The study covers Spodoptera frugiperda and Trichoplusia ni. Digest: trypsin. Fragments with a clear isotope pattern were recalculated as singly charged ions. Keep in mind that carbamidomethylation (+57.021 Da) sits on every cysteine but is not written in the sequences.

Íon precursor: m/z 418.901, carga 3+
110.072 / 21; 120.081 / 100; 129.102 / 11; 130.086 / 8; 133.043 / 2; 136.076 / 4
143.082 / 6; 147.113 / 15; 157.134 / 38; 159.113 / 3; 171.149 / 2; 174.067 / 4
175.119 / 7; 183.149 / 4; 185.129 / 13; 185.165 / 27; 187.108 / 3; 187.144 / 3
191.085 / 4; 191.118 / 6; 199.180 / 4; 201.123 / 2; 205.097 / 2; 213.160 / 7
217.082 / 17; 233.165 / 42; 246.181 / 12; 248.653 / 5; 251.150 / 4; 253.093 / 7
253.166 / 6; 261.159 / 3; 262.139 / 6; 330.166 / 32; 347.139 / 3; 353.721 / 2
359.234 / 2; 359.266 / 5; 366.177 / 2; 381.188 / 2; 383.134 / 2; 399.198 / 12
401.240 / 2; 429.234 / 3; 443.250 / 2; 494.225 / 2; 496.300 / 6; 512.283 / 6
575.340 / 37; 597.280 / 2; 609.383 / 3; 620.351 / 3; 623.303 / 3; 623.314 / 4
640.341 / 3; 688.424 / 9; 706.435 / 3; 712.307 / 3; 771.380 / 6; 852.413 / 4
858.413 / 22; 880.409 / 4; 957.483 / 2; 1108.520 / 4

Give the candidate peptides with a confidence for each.
  ALLVSMQLHDK (0.99)

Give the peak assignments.
147.11	y(1)+ +K
262.14	y(2)+ +D
399.20	y(3)+ +H
512.28	y(4)+ +L
640.34	y(5)+ +Q
771.38	y(6)+ +M
858.41	y(7)+ +S
957.48	y(8)+ +V
185.13	b(2)+ +AL
129.10	y(1)-H2O+
130.09	y(1)-NH3+
381.19	y(3)-H2O+
623.31	y(5)-NH3+
157.13	a(2)+
347.14	internal SMQ
366.18	internal LHD
110.07	immonium H